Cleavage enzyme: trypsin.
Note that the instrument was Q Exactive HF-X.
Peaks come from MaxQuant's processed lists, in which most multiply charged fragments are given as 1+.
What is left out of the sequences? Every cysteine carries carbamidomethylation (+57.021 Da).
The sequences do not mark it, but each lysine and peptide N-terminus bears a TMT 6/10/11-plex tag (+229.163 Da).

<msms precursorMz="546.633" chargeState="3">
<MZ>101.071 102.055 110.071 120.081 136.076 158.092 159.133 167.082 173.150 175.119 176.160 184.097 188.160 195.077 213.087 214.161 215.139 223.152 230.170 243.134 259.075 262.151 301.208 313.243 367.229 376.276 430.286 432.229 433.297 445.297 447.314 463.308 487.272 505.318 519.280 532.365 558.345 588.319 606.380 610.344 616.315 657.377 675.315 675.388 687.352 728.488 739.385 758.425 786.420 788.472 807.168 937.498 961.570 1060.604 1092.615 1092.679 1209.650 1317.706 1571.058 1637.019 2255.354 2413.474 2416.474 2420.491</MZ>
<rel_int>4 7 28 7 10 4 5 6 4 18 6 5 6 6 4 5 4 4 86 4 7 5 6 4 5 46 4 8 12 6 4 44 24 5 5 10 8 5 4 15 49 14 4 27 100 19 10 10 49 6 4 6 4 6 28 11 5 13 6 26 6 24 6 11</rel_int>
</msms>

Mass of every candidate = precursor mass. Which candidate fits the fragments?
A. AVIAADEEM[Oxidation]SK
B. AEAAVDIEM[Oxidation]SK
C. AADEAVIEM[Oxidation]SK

Final answer: C, AADEAVIEM[Oxidation]SK.

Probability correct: 0.99
Peak assignments:
- E immonium, 102.055
- y2-H2O 2+, 223.152
- intact tag, 230.170
- b1, 301.208
- y1, 376.276
- y2-H2O, 445.297
- y2, 463.308
- b3, 487.272
- a4, 588.319
- y3, 610.344
- b4, 616.315
- y4-CH4SO, 675.388
- b5, 687.352
- y4, 739.385
- a6, 758.425
- b6, 786.420
- y5-CH4SO, 788.472